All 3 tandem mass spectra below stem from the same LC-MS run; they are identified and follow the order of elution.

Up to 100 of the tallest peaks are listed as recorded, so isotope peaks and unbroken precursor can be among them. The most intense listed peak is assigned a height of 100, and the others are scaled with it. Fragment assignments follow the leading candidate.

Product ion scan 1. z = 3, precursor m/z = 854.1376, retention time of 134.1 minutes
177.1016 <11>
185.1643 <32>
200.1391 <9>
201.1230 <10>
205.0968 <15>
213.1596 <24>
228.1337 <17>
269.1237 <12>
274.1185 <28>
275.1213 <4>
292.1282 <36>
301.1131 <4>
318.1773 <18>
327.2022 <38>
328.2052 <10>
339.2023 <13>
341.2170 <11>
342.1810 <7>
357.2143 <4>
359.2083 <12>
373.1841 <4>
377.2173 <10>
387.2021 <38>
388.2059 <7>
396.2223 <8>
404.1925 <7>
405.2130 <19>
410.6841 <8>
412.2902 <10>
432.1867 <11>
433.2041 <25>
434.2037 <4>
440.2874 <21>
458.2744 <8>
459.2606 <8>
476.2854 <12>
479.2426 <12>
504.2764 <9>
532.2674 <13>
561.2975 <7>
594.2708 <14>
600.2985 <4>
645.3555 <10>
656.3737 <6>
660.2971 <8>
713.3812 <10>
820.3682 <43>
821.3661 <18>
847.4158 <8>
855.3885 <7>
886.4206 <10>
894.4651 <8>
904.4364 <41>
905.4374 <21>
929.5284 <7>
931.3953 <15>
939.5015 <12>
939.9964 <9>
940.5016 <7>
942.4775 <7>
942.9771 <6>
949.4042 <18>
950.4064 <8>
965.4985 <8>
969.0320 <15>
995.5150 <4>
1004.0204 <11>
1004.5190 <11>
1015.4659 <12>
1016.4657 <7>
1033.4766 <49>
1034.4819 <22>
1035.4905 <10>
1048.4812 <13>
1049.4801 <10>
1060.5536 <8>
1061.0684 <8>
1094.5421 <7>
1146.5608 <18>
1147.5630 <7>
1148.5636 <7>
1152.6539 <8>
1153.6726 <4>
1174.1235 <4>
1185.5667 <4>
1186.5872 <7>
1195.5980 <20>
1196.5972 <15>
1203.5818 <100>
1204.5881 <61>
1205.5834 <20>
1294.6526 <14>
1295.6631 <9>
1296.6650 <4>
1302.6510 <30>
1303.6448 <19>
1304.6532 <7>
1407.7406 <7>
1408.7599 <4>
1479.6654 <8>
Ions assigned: 894.4651 y7+, 965.4985 y8+ +A, 1094.5421 y9+ +E, 1195.5980 y10+ +T, 1294.6526 y11+ +V, 1407.7406 y12+ +I, 939.5015 y17++, 1004.0204 y18++ +E, 1060.5536 y19++ +I, 1174.1235 y21++ +NL, 213.1596 b2+ +VI, 327.2022 b3+ +N, 440.2874 b4+ +L, 1152.6539 b11+, 995.5150 y18-NH3++, 185.1643 a2+, 412.2902 a4+, 341.2170 int INL, 357.2143 int KDI, 328.2052 b3+ 13C, 939.9964 y17++ 13C, 940.5016 y17++ 13C2, 1004.5190 y18++ 13C, 1196.5972 y10+ 13C, 1295.6631 y11+ 13C, 1296.6650 y11+ 13C2
Match: VINLIEGGKDIIVTEANKQDYVK picked at isotope +1 (0.99)
Modifications: none | Molecular formula: C114H191N29O37 | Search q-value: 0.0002

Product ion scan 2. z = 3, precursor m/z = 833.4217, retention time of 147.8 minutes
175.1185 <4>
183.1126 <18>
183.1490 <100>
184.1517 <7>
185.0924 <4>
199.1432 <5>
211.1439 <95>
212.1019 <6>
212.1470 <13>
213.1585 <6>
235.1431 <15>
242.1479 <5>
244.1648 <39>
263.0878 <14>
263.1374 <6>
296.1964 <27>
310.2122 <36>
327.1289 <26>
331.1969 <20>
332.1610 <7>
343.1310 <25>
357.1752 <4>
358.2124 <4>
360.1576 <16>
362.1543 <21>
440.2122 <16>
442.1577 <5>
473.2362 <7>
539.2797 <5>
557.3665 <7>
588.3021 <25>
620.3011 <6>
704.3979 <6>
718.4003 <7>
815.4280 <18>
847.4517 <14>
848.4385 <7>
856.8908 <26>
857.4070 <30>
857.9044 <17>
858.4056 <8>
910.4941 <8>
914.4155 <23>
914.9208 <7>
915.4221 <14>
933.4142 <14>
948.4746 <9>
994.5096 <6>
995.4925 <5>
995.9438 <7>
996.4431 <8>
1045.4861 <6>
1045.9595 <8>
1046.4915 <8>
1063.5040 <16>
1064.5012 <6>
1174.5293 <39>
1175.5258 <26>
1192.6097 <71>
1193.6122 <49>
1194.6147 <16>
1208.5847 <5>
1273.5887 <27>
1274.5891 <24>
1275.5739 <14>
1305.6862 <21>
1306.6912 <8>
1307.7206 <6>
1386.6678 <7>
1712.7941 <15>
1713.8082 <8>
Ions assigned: 244.1648 y2+ +PK, 331.1969 y3+ +S, 557.3665 y5+ +IL, 910.4941 y8+ +HSE, 1174.5293 y10+ +C[Methylthio]D, 1273.5887 y11+ +V, 1386.6678 y12+ +I, 1712.7941 y15+ +PND, 856.8908 y15++, 914.4155 y16++ +D, 995.9438 y17++ +Y, 1045.4861 y18++ +V, 199.1432 b2+ +VV, 296.1964 b3+ +P, 310.2122 int VPI, 327.1289 int DPN, 362.1543 int IVC[Methylthio], 440.2122 int PNDI, 442.1577 int DPND, 539.2797 int PNDIV, 588.3021 int PIVYD, 914.9208 y16++ 13C, 915.4221 y16++ 13C2, 996.4431 y17++ 13C, 1175.5258 y10+ 13C, 1274.5891 y11+ 13C, 1713.8082 y15+ 13C
Match: VVPIVYDPNDIVC[Methylthio]DHSEILSPK (0.90)
Modifications: methylthio (MMTS) blocking on C13 | Molecular formula: C111H176N26O35S2 | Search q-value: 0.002

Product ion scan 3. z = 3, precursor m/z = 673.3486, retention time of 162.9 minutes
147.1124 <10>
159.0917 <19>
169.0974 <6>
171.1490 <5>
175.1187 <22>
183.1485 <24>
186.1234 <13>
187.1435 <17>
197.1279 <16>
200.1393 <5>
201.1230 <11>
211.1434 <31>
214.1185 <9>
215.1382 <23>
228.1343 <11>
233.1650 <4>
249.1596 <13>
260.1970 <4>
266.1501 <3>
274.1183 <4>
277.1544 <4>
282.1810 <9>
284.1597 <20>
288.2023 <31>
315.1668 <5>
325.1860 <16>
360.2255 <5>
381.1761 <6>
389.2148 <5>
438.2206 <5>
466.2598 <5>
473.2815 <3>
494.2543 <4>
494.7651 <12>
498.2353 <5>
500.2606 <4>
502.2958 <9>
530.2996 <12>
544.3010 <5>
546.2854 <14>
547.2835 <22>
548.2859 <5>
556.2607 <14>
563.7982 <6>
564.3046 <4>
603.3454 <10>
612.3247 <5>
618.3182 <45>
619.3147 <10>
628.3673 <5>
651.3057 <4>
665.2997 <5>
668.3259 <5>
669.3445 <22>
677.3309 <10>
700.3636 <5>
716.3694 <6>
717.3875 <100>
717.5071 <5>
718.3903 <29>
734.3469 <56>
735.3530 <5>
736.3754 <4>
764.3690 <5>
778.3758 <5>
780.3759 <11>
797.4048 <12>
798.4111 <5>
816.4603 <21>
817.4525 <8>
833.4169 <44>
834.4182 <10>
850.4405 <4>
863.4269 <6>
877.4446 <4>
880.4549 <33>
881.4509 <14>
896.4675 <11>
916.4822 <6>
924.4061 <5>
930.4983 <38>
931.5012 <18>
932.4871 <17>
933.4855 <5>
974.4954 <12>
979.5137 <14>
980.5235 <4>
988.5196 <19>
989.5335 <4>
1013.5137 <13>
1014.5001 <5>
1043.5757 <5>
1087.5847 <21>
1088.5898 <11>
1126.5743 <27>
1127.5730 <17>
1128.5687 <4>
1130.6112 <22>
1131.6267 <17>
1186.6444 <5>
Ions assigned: 175.1187 y1+ +R, 389.2148 y3+ +VD, 502.2958 y4+ +I, 603.3454 y5+ +T, 717.3875 y6+ +N, 880.4549 y7+ +Y, 979.5137 y8+ +V, 924.4061 b8+, 700.3636 y6-NH3+, 863.4269 y7-NH3+, 215.1382 a2+, 282.1810 int PAL, 381.1761 int PDPA, 159.0917 imm. W, 718.3903 y6+ 13C, 881.4509 y7+ 13C, 980.5235 y8+ 13C
Match: ELDWPDPALVYNTIVDR picked at isotope +2 (0.90)
Modifications: none | Molecular formula: C92H138N22O29 | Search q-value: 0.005

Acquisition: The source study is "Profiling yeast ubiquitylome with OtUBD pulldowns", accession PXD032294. Taxonomy: Saccharomyces cerevisiae. The study tests an affinity resin built from a high-affinity ubiquitin-binding domain (OtUBD) for enriching ubiquitylated proteins from budding yeast lysates. One experiment compares OtUBD resin with a control resin under native and denaturing lysis. A second compares OtUBD-enriched ubiquitylomes of wild-type yeast with E3 ligase deletion strains (bre1Δ, pib1Δ) by label-free quantitation. Sample conditions: material: whole cell lysate, affinity pulldown eluate; medium: YPD; time: mid-exponential phase. The peptides result from digestion with trypsin. Tandem mass spectra were obtained on Q Exactive.